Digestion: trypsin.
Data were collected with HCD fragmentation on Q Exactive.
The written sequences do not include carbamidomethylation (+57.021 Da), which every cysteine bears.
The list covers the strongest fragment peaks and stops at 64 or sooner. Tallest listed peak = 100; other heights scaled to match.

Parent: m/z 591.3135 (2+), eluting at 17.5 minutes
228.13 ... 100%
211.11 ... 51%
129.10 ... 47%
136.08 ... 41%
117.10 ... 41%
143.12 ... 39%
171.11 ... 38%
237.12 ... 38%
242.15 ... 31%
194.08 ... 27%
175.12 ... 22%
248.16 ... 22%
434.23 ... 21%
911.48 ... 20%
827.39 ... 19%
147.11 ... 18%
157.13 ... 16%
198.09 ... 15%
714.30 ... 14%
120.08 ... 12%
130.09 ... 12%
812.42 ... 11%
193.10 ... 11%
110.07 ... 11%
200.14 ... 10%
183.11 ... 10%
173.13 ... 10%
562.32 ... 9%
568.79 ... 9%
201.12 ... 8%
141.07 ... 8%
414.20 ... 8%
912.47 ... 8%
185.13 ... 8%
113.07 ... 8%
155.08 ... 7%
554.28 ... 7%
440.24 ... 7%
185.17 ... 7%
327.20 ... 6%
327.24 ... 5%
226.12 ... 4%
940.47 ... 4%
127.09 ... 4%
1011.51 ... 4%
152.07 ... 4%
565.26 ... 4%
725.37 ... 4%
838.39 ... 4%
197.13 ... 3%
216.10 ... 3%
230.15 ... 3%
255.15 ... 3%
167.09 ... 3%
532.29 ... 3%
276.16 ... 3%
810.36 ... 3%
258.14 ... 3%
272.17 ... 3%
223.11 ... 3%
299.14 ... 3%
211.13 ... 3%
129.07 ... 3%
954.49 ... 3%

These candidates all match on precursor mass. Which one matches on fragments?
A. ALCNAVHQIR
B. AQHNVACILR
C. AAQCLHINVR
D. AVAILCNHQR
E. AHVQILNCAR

D
b and y ions matched: 2 for A, 1 for B, 2 for C, 10 for D and 1 for E.

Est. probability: 0.99
Peak assignments: imm(H) 110.07; a2 143.12; b2 171.11; y1 175.12; b3 242.15; y6++ 414.20; y3 440.24; y4 554.28; y5 714.30; b7-NH3 725.37; y6-NH3 810.36; y6 827.39; y7 940.47; y8 1011.51